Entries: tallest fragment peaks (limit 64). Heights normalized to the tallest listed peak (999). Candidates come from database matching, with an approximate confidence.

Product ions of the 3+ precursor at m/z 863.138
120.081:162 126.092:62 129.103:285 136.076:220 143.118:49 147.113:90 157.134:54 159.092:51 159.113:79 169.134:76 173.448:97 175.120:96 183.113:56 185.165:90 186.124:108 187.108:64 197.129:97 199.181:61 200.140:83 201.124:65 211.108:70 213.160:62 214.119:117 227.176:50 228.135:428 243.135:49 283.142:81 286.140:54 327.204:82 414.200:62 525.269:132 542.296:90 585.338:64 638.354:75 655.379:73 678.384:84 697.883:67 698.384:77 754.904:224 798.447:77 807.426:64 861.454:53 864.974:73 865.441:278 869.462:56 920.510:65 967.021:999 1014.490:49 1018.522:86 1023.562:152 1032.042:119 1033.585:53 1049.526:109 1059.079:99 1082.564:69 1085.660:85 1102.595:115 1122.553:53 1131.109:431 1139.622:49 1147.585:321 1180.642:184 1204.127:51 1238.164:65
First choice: INVGSALPVLDNPPEPYIVRGPNR
Match probability: 90%
Close rivals: none
Calculated monoisotopic mass: 2586.3918 Da | Explained intensity: 56% | Backbone bonds with an ion: 9 of 23 | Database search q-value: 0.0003 | Observed mass: 2586.392 Da
Peak labels:
120.081 162 unknown
126.092 62 unknown
129.103 285 unknown
136.076 220 Y immonium
143.118 49 unknown
147.113 90 unknown
157.134 54 unknown
159.092 51 unknown
159.113 79 unknown
169.134 76 internal-PV-CO
173.448 97 unknown
175.120 96 y1
183.113 56 unknown
185.165 90 internal-VL-CO
186.124 108 internal-NV-CO
187.108 64 unknown
197.129 97 internal-PV
199.181 61 unknown
200.140 83 a2
201.124 65 unknown
211.108 70 b2-NH3
213.160 62 internal-VL
214.119 117 internal-NV
227.176 50 unknown
228.135 428 b2
243.135 49 unknown
283.142 81 unknown
286.140 54 unknown
327.204 82 b3
414.200 62 unknown
525.269 132 b6-NH3
542.296 90 b6
585.338 64 unknown
638.354 75 b7-NH3
655.379 73 b7
678.384 84 unknown
697.883 67 y12++
698.384 77 y12++ iso1
754.904 224 y13++
798.447 77 unknown
807.426 64 unknown
861.454 53 unknown
864.974 73 unknown
865.441 278 unknown
869.462 56 unknown
920.510 65 unknown
967.021 999 y17++
1014.490 49 unknown
1018.522 86 unknown
1023.562 152 y18++
1032.042 119 unknown
1033.585 53 unknown
1049.526 109 unknown
1059.079 99 y19++
1082.564 69 unknown
1085.660 85 unknown
1102.595 115 y20++
1122.553 53 unknown
1131.109 431 y21++
1139.622 49 unknown
1147.585 321 unknown
1180.642 184 y22++
1204.127 51 unknown
1238.164 65 unknown

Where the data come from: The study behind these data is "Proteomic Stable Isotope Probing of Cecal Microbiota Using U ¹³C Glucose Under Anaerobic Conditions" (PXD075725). Sample conditions: organism: mouse cecal microbiota; treatment: 100% U-13C glucose labelling; medium: deoxygenated M9 medium with 0.3 g/L sodium thioglycolate; setting: anaerobic incubation. Proteolysis was carried out with trypsin. MS2 spectra: HCD, acquired on Orbitrap Fusion Lumos.